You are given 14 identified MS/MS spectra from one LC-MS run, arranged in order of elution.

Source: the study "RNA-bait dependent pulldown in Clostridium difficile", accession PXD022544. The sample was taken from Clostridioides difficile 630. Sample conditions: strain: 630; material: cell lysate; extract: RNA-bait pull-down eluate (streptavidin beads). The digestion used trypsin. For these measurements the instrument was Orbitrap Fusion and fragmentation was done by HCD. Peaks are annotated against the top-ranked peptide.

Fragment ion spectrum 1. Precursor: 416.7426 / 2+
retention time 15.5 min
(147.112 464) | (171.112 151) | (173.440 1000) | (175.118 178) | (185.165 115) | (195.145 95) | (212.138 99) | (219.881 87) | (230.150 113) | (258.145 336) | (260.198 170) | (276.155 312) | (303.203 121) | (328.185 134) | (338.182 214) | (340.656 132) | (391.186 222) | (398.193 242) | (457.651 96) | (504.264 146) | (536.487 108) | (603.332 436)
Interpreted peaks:
y1 147.112
y5 603.332
y2-H2O 258.145
y2 276.155
y3 391.186
y4 504.264
int. VLD 328.185
b2 230.150
b2-H2O 212.138
Likeliest peptide: TKVLDEK - very strong, 99%

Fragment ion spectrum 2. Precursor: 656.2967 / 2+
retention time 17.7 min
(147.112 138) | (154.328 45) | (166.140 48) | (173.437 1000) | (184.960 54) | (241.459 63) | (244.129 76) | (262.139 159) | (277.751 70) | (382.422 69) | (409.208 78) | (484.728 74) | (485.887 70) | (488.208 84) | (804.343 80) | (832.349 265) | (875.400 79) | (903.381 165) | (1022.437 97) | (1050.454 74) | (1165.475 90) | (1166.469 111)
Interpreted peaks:
b8 832.349
b9 903.381
y2 262.139
y1 147.112
b11 13C 1166.469
b11 1165.475
b4 488.208
a8 804.343
y3 409.208
y2-H2O 244.129
b10 1050.454
Likeliest peptide: TRDDASGEAFDK - strong, 90%

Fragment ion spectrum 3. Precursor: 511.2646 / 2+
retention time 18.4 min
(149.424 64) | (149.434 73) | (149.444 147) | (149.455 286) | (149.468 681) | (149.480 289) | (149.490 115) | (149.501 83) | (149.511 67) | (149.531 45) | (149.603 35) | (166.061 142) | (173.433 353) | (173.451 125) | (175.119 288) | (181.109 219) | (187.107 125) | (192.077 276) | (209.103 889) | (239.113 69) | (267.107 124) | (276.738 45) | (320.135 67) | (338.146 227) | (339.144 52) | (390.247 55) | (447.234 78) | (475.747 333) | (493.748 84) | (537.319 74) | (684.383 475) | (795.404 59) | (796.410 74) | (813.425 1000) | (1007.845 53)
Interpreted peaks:
y6 813.425
b2 209.103
y5 684.383
y7^2 475.747
y1 175.119
b3 338.146
a2 181.109
int. HE 267.107
y4 537.319
int. HE-CO 239.113
b3-H2O 320.135
y3 390.247
Likeliest peptide: AHEFFSKR - very strong, 99%

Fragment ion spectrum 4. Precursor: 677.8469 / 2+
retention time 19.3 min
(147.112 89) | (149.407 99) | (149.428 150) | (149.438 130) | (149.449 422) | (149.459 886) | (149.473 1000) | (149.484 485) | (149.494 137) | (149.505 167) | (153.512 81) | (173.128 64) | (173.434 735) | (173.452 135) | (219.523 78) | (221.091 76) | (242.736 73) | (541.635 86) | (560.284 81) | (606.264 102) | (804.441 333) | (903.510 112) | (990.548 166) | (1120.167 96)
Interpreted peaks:
y7 804.441
y9 990.548
y8 903.510
y1 147.112
b2 221.091
Likeliest peptide: YGGSSVADTEKIK - strong, 90%

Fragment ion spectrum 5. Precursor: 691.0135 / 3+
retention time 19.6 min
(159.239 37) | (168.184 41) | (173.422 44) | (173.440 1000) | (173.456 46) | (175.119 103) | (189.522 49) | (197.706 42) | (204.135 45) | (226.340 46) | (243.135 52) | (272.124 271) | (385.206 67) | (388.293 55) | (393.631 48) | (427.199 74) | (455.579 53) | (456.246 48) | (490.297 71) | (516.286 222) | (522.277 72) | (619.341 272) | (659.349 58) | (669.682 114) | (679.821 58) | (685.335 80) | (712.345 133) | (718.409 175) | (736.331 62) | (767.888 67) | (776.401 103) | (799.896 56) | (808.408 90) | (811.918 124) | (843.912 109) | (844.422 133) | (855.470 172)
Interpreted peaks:
y5 619.341
b3 272.124
y6 718.409
y7 855.470
y14-CH4SO^2 811.918
precursor-CH4SO^3 669.682
y14^2 843.912
y1 175.119
y13-CH4SO^2 776.401
y13^2 808.408
precursor-NH3^3 685.335
y4 490.297
b4 385.206
y11^2 679.821
b5 456.246
Likeliest peptide: AAELAKENM(ox)QNHVETLTR - very strong, 99%

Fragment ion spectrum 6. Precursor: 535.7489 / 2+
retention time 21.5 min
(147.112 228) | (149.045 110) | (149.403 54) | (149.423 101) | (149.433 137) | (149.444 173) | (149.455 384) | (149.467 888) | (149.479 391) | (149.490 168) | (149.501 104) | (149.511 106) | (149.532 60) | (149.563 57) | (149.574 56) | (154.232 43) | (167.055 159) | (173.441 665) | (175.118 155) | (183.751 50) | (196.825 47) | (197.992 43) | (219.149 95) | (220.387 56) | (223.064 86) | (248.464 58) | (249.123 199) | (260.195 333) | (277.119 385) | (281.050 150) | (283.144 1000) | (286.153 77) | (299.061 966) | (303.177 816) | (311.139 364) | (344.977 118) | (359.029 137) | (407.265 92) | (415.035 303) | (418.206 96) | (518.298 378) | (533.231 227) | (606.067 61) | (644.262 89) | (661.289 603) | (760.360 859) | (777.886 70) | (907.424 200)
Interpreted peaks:
a2 283.144
y6 760.360
y2 303.177
y5 661.289
b2 311.139
y4 533.231
y7 907.424
y1 175.118
y3 418.206
y5-NH3 644.262
y2-NH3 286.153
Likeliest peptide: YFVQDDQR - very strong, 99%

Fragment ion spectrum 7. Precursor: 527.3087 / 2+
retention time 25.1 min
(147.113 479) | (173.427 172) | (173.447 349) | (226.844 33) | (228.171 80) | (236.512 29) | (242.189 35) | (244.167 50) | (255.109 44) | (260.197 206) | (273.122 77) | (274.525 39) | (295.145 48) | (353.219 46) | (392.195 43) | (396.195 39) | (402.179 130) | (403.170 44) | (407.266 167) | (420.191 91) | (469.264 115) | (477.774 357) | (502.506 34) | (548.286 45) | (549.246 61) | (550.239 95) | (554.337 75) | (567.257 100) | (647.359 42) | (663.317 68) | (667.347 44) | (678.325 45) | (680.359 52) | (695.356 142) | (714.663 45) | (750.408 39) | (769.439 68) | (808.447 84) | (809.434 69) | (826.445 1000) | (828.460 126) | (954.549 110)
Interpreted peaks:
y7 826.445
y1 147.113
y8^2 477.774
y2 260.197
y3 407.266
y8-NH3^2 469.264
y8 954.549
int. GNTF 420.191
b2 228.171
int. GNT 273.122
y4 554.337
int. FF 295.145
int. GNT-H2O 255.109
int. TFF 396.195
Likeliest peptide: VKGNTFFIK - very strong, 99%

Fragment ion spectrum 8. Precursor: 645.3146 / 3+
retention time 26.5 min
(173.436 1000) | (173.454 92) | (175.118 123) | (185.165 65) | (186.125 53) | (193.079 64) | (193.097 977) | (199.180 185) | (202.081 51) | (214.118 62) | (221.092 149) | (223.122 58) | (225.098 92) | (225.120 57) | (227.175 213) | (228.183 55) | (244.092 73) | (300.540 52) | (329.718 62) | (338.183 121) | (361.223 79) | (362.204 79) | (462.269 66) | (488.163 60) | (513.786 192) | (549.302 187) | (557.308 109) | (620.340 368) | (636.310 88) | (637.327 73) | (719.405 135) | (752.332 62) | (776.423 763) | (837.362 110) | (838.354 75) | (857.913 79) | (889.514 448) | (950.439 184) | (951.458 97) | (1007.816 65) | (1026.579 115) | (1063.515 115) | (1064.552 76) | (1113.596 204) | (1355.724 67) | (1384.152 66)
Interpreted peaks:
a2 193.097
y8 776.423
y9 889.514
y6 620.340
y11 1113.596
y10^2 513.786
y5 549.302
b2 221.092
y7 719.405
y1 175.118
int. LSH 338.183
y10 1026.579
y11^2 557.308
int. SH 225.098
y3 361.223
int. NE 244.092
y13 1355.724
y4 462.269
int. DNEE 488.163
y4-NH3^2 223.122
Likeliest peptide: GYDNEELSHLGVASTVSR - very strong, 99%

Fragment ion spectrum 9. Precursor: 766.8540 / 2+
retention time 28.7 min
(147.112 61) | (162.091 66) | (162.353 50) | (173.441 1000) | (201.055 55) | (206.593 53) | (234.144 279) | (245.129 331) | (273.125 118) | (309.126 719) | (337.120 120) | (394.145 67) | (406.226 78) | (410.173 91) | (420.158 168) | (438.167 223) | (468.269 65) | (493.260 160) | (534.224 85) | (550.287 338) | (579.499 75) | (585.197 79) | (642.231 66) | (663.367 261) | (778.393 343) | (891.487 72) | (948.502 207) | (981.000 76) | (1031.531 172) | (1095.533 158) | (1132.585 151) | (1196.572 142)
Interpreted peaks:
a2 309.126
y8 778.393
y6 550.287
y2 234.144
y7 663.367
b3 438.167
y10 948.502
y11-CH4SO 1031.531
b3-H2O 420.158
y5 493.260
y11 1095.533
y12-CH4SO 1132.585
y12 1196.572
b2 337.120
a3 410.173
b4 585.197
y4 406.226
y9 891.487
b5 642.231
y1 147.112
Likeliest peptide: (ac)-MYTM(ox)GLDIGSTASK - very strong, 99%

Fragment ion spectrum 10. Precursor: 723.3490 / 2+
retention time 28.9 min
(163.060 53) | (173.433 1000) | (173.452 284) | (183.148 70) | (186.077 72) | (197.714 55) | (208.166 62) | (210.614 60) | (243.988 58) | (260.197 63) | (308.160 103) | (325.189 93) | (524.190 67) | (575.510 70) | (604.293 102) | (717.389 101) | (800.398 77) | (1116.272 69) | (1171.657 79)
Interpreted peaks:
b3-NH3 308.160
y5 604.293
y6 717.389
b3 325.189
y2 260.197
Likeliest peptide: NPLEQM(ox)IDNDLK - strong, 90%

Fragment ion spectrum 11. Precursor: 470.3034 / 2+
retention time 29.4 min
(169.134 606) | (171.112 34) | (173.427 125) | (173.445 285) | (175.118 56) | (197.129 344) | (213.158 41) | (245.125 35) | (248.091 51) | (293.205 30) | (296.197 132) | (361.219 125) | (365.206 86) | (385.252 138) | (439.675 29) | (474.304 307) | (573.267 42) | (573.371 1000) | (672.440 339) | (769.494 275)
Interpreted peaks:
y5 573.371
int. PV-CO 169.134
int. PV 197.129
y6 672.440
y4 474.304
y7 769.494
y7^2 385.252
int. PVV 296.197
y3 361.219
y1 175.118
int. VI 213.158
y2-NH3 245.125
b2 171.112
Likeliest peptide: GLPVVIVSR - very strong, 99%

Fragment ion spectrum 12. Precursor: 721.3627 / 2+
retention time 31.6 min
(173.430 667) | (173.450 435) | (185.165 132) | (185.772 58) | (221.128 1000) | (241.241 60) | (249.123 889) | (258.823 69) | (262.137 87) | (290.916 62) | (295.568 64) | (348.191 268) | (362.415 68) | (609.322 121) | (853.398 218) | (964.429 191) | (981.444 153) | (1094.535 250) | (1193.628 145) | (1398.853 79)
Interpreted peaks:
a2 221.128
b2 249.123
b3 348.191
y9 1094.535
y7 853.398
y8-NH3 964.429
y8 981.444
y10 1193.628
y5 609.322
y2 262.137
Likeliest peptide: TFVIQDESFLDK - very strong, 99%

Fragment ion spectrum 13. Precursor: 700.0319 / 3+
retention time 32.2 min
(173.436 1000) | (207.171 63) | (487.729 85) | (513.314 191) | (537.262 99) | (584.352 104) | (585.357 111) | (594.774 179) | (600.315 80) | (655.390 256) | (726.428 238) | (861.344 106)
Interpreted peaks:
y7 655.390
y8 726.428
y5 513.314
b11^2 594.774
y6 584.352
b10^2 537.262
b9^2 487.729
Likeliest peptide: DGSTKEDQLVDALAAAPIAGR - strong, 90%

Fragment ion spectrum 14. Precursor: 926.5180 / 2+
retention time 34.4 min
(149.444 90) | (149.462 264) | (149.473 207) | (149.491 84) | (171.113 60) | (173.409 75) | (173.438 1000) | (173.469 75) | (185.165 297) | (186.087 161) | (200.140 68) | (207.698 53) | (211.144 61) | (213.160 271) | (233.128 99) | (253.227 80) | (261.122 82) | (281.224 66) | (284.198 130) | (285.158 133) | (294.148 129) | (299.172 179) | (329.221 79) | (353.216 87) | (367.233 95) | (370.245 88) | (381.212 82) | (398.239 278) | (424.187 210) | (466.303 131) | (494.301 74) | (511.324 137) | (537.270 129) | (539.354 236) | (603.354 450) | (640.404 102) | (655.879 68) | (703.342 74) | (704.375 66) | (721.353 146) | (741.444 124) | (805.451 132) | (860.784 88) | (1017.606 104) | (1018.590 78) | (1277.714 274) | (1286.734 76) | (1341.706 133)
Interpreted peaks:
y5 603.354
a2 185.165
b4 398.239
y11-CH4SO 1277.714
b2 213.160
y5-CH4SO 539.354
int. PYY 424.187
int. ANL 299.172
b5 511.324
y11 1341.706
int. VAN 285.158
y7 805.451
b3 284.198
int. LPYY 537.270
y2 294.148
y6-CH4SO 640.404
a4 370.245
b4-NH3 381.212
y3-CH4SO 329.221
b5-NH3 494.301
Likeliest peptide: LVANLPYYITTPIVM(ox)K - strong, 90%